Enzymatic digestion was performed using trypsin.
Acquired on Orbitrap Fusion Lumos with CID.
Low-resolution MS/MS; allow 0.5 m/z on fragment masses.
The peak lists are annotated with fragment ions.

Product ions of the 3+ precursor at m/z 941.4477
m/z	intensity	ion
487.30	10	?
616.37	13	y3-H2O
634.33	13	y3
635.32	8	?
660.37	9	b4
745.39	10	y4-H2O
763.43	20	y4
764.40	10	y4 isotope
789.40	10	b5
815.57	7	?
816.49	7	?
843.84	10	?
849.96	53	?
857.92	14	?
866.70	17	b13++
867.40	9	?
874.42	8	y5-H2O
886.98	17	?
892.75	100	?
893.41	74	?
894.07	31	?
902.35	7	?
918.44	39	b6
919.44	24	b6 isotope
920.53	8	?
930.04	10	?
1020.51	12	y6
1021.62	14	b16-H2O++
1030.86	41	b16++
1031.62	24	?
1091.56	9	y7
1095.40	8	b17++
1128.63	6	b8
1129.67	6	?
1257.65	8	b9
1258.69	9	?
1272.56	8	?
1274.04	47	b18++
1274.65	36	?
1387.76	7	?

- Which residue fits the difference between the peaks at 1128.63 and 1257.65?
  The step is 129.02; glutamate (E) has residue mass 129.04 and matches it.

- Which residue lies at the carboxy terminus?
  It is glutamate (E).

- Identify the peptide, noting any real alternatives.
  [+229.1629]-TETVEEPLEEDETAQEEK[+229.1629]EE
Confidence: 0.99

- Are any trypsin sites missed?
  Uncut after K18; total 1.

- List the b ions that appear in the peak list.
  b4, b5, b6, b8, b9, b13, b16, b17 and b18.